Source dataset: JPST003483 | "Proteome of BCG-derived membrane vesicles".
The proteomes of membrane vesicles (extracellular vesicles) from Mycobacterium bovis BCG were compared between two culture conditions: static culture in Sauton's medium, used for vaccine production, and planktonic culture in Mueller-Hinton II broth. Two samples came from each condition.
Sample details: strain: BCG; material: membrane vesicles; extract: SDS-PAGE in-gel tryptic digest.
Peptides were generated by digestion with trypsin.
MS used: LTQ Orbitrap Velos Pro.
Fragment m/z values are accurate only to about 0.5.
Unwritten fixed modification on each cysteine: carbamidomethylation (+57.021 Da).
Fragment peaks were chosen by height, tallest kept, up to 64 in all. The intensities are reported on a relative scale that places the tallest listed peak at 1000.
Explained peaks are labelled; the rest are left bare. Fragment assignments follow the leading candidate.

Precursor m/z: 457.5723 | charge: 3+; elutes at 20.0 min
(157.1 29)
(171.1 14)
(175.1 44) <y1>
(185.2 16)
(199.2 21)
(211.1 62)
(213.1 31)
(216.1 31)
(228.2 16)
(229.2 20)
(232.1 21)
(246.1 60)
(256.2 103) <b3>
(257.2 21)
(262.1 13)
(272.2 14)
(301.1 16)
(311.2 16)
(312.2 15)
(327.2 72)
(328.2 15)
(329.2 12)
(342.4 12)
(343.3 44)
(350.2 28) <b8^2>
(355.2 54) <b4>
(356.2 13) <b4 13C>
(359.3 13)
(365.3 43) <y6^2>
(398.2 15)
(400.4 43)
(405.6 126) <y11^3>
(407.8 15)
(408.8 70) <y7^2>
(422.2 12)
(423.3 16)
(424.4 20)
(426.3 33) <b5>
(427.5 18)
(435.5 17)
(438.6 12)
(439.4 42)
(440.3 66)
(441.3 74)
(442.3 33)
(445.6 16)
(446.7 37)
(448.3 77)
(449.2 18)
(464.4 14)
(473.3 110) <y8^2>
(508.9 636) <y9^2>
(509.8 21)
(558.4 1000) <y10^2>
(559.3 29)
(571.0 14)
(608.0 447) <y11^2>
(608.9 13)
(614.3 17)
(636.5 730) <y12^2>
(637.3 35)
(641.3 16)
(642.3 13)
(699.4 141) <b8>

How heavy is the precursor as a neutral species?
In daltons, 1369.695, from (m/z − 1.00728) × 3.

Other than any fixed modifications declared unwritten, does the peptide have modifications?
No.

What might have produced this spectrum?
VGVVAESGPDERR (0.99)

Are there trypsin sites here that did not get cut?
1 left uncut: after R12.

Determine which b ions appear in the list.
b3, b4, b5 and b8.